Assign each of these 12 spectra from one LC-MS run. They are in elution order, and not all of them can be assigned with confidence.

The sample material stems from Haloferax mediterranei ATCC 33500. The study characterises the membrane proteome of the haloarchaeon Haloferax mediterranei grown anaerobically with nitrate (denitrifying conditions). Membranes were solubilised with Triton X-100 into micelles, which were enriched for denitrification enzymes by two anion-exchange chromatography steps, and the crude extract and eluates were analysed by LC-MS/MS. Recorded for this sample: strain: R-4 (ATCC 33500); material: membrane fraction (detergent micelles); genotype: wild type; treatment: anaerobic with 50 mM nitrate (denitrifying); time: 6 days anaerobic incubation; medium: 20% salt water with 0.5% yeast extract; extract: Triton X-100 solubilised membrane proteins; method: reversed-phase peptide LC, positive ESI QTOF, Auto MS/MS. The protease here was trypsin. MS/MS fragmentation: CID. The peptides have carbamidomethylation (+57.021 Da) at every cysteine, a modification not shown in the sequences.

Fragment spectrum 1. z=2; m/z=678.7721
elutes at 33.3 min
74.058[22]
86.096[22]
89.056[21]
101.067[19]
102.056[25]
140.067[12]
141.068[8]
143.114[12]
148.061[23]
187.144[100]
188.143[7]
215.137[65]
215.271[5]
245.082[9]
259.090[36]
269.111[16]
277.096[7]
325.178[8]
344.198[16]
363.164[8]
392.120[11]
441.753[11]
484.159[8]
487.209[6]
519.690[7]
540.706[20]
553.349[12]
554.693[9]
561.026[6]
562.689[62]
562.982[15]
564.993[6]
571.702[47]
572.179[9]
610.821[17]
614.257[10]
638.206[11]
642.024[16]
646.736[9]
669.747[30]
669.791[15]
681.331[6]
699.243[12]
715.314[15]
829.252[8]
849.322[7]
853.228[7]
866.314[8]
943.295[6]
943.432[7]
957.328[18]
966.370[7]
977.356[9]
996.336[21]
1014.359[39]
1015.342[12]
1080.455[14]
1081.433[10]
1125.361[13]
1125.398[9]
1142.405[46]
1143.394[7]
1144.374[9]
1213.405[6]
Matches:
1. TIQGEEGDLDEE with a sodium ion in place of a proton (+21.982 Da); the site is not settled (confidence 90%)
Assignments: 86.096 -> imm. L/I | 102.056 -> imm. E | 148.061 -> y1 | 187.144 -> a2 | 215.137 -> b2 | 259.090 -> y2-H2O | 699.243 -> y6 | 715.314 -> b7 | 943.432 -> b9 | 957.328 -> y8 | 996.336 -> y9-H2O | 1014.359 -> y9 | 1080.455 -> b10 | 1125.398 -> y10-NH3 | 1142.405 -> y10

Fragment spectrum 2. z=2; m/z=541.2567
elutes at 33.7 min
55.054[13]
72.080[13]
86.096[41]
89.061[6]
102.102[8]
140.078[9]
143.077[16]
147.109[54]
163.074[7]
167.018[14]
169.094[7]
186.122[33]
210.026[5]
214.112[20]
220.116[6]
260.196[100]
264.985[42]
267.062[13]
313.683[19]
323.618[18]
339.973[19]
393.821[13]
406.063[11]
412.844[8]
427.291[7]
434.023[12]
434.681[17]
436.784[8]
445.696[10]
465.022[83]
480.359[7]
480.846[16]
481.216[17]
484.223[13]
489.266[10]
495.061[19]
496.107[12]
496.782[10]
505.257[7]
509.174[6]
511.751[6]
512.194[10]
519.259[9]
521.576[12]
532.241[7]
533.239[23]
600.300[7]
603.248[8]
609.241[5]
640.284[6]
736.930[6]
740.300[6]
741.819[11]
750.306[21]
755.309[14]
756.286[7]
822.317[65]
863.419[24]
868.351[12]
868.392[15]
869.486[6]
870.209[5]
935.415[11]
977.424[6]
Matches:
1. NVIDENDIK with a sodium ion in place of a proton (+21.982 Da); the site is not settled (confidence 90%)
Assignments: 72.080 -> imm. V | 86.096 -> imm. L/I | 147.109 -> y1 | 186.122 -> a2 | 260.196 -> y2 | 489.266 -> y4 | 532.241 -> p-H2O 2+ | 640.284 -> y5 | 755.309 -> y6 | 822.317 -> b7 | 868.392 -> y7 | 935.415 -> b8

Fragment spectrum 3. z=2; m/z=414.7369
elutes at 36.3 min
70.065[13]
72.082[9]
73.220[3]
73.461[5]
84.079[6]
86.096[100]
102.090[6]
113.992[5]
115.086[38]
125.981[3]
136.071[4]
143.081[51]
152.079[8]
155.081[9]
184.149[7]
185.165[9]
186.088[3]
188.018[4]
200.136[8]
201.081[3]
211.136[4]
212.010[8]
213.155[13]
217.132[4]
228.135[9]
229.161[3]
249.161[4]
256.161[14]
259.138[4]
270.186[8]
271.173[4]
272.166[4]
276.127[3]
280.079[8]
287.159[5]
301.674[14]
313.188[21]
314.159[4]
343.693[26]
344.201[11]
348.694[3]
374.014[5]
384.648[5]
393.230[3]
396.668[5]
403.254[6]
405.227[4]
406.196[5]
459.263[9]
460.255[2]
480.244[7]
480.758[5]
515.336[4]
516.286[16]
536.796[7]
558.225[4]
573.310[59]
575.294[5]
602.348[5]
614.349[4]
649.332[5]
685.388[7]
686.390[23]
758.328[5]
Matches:
1. [+43.0058]-VIGGGQVR (confidence 85%)
Assignments: 72.082 -> imm. V | 86.096 -> imm. L/I | 115.086 -> a1 | 143.081 -> b1 | 186.088 -> internal GQ | 228.135 -> internal QV | 256.161 -> b2 | 287.159 -> y6 2+ | 313.188 -> b3 | 459.263 -> y4 | 516.286 -> y5 | 573.310 -> y6 | 686.390 -> y7

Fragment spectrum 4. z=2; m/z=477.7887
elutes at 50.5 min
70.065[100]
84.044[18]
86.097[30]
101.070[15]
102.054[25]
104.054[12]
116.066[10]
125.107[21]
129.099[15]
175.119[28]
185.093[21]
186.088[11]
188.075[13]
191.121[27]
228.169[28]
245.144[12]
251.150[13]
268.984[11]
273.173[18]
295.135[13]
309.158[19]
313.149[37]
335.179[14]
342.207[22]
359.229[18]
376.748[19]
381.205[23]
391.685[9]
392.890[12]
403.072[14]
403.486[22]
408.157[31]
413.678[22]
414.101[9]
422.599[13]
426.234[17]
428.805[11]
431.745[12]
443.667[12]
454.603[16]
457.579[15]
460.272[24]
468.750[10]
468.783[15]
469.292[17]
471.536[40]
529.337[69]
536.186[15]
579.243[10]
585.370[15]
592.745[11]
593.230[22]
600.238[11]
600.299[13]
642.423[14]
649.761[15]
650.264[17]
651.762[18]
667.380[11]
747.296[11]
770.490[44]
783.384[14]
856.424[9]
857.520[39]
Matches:
1. PSQIGLALR (confidence 99%)
Assignments: 70.065 -> imm. P | 84.044 -> imm. Q-NH3 | 86.097 -> imm. L/I | 101.070 -> imm. Q | 175.119 -> y1 | 185.093 -> b2 | 295.135 -> b3-H2O | 313.149 -> b3 | 342.207 -> y3-NH3 | 426.234 -> b4 | 468.783 -> p-H2O 2+ | 529.337 -> y5 | 642.423 -> y6 | 667.380 -> b7 | 770.490 -> y7 | 857.520 -> y8

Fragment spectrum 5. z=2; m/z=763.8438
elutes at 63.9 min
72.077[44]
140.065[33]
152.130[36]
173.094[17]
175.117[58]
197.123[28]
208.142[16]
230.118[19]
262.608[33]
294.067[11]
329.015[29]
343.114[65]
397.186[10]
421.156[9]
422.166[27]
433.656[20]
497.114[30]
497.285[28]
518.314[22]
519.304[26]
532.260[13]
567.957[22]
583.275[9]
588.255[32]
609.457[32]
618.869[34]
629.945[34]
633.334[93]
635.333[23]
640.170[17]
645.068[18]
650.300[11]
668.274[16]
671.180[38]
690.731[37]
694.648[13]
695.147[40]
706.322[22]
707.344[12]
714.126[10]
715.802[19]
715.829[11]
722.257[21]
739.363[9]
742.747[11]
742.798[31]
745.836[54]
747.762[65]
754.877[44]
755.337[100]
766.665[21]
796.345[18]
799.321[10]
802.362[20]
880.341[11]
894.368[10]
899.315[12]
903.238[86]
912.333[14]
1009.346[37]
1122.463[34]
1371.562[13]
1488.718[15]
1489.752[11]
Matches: no peptide assigned

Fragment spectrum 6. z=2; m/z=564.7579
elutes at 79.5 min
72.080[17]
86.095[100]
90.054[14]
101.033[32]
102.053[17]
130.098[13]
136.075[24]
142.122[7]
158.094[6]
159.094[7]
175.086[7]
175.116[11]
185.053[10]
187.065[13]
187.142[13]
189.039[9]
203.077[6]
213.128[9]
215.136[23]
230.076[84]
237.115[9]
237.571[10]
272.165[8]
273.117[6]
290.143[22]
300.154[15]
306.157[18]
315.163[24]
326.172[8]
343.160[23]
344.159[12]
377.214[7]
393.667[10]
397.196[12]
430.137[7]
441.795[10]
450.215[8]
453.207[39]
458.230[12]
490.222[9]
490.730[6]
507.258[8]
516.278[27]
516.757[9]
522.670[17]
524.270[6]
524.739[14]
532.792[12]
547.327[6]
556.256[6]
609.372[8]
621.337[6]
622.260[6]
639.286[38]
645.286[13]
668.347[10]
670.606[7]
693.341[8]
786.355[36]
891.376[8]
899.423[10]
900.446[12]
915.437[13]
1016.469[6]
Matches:
1. [+43.0058]-GELFWYDR (confidence 90%)
Assignments: 86.095 -> imm. L/I | 101.033 -> b1 | 102.053 -> imm. E | 136.075 -> imm. Y | 158.094 -> y1-NH3 | 159.094 -> imm. W | 175.116 -> y1 | 230.076 -> b2 | 273.117 -> y2-NH3 | 290.143 -> y2 | 315.163 -> a3 | 343.160 -> b3 | 450.215 -> y6 2+ | 453.207 -> y3 | 490.222 -> b4 | 556.256 -> p-NH3 2+ | 622.260 -> y4-NH3 | 639.286 -> y4 | 786.355 -> y5 | 899.423 -> y6

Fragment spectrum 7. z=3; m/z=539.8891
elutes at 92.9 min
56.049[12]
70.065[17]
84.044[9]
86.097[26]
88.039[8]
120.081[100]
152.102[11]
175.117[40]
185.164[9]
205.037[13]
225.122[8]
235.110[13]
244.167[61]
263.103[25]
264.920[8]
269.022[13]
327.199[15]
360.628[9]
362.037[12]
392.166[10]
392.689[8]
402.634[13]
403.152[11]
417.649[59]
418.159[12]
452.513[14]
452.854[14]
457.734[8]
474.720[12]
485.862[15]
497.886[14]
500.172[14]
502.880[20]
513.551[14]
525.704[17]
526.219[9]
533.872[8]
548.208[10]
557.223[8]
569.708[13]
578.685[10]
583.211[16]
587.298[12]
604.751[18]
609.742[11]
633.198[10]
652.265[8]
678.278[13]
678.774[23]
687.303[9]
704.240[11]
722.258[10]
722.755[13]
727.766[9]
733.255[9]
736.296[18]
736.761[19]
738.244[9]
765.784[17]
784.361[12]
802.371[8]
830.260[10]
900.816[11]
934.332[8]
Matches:
1. FDFLASDPFSYDR plus a calcium ion in place of two protons (+37.947 Da), site not determined (confidence 90%)
Assignments: 70.065 -> imm. P | 86.097 -> imm. L/I | 88.039 -> imm. D | 120.081 -> imm. F | 175.117 -> y1 | 235.110 -> a2 | 263.103 -> b2 | 392.166 -> b3-H2O | 392.689 -> y6 2+ | 548.208 -> y9 2+ | 604.751 -> y10 2+ | 678.278 -> y11 2+ | 687.303 -> y5 | 784.361 -> y6

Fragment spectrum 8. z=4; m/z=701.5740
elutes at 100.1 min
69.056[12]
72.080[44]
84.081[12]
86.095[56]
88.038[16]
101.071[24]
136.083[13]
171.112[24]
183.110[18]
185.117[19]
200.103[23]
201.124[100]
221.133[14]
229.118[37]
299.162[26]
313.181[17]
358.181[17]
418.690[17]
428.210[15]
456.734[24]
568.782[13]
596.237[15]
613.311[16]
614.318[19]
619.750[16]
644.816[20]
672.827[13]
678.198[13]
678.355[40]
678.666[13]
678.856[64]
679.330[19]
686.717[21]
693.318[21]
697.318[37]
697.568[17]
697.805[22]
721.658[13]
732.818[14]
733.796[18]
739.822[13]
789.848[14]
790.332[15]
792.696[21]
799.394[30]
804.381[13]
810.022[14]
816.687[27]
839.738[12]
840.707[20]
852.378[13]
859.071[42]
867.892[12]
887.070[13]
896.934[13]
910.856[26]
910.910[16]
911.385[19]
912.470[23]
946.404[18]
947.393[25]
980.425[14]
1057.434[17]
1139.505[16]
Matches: no peptide assigned

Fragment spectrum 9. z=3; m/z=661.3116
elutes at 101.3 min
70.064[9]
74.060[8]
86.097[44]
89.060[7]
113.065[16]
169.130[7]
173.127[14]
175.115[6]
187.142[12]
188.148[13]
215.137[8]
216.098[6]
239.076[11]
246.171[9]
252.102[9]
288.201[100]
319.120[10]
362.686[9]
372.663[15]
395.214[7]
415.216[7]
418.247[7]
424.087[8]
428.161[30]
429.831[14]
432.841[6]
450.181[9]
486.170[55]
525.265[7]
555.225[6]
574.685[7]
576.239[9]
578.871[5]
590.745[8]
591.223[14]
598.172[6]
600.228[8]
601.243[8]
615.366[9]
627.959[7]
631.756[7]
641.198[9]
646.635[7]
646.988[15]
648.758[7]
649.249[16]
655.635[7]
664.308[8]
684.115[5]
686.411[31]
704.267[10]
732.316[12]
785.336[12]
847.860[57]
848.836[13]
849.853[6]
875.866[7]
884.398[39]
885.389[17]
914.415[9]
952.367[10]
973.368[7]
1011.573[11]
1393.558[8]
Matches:
1. TLAENTGMDPIDALVDLR with a calcium ion in place of two protons (+37.947 Da) (unlocalised) (confidence 40%)
Assignments: 70.064 -> imm. P | 74.060 -> a1 | 86.097 -> imm. L/I | 175.115 -> y1 | 187.142 -> a2 | 215.137 -> b2 | 288.201 -> y2 | 415.216 -> b4 | 655.635 -> p-NH3 3+ | 686.411 -> y6 | 875.866 -> y16-NH3 2+ | 884.398 -> y16 2+ | 1011.573 -> y9

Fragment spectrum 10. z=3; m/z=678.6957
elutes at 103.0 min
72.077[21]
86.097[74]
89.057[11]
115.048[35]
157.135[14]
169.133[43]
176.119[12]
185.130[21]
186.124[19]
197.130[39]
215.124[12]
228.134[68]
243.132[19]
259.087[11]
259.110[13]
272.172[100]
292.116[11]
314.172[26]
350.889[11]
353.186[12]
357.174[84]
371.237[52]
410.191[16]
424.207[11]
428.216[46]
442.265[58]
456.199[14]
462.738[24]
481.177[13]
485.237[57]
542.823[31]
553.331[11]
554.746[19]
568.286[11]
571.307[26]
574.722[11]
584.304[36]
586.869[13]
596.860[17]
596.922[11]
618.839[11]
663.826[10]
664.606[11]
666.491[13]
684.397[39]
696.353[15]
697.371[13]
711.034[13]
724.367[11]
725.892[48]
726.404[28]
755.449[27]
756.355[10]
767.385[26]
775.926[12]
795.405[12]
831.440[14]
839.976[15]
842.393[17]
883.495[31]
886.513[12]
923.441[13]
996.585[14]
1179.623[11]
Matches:
1. [+43.0058]-ALEAGVPVEEIQAIEAVPR (confidence 90%)
Assignments: 86.097 -> imm. L/I | 115.048 -> b1 | 157.135 -> internal AI-CO | 169.133 -> internal VP-CO | 185.130 -> internal AI | 186.124 -> y3 2+ | 197.130 -> internal VP | 228.134 -> b2 | 243.132 -> internal LE | 272.172 -> y2 | 314.172 -> internal LEA | 357.174 -> b3 | 371.237 -> y3 | 428.216 -> b4 | 485.237 -> b5 | 584.304 -> b6 | 618.839 -> y11-H2O 2+ | 684.397 -> y6 | 696.353 -> internal PVEEIQ | 725.892 -> y13 2+ | 755.449 -> y7 | 883.495 -> y8 | 996.585 -> y9

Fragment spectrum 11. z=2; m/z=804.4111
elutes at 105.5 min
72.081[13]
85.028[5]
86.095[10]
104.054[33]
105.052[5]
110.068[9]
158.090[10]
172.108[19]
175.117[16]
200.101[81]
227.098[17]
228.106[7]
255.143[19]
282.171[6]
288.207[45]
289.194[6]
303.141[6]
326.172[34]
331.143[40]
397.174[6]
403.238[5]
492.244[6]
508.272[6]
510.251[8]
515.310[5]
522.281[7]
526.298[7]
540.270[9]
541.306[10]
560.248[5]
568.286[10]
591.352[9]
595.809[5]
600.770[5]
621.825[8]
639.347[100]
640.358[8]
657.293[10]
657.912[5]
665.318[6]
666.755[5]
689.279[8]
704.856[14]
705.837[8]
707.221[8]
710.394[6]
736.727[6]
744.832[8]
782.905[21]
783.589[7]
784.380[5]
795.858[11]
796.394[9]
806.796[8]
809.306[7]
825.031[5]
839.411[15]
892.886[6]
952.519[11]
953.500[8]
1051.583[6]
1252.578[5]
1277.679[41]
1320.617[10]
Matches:
1. [+43.0058]-GVMPEVIEAVHDLR (confidence 90%)
Assignments: 72.081 -> imm. V | 86.095 -> imm. L/I | 104.054 -> imm. M | 110.068 -> imm. H | 158.090 -> y1-NH3 | 172.108 -> a2 | 175.117 -> y1 | 200.101 -> b2 | 288.207 -> y2 | 303.141 -> a3 | 326.172 -> internal PEV | 331.143 -> b3 | 522.281 -> y4-H2O | 526.298 -> y9 2+ | 639.347 -> y5 | 704.856 -> y12 2+ | 710.394 -> y6 | 952.519 -> y8 | 1051.583 -> y9 | 1277.679 -> y11 | 1320.617 -> b12

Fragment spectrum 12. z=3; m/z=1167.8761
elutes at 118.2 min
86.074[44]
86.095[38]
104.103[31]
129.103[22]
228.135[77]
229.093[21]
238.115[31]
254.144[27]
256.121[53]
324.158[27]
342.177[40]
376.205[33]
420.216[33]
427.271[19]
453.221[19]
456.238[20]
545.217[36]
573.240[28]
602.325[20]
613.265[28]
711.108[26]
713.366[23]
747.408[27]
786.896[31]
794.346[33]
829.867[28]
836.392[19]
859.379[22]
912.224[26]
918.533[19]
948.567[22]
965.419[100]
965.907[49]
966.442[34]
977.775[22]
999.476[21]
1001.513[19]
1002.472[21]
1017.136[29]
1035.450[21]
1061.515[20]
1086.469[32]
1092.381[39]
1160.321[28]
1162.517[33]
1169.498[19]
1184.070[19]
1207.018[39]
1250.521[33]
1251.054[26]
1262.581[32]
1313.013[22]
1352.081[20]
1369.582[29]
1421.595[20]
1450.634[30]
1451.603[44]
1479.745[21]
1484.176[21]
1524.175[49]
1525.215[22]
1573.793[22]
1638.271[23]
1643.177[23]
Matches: unknown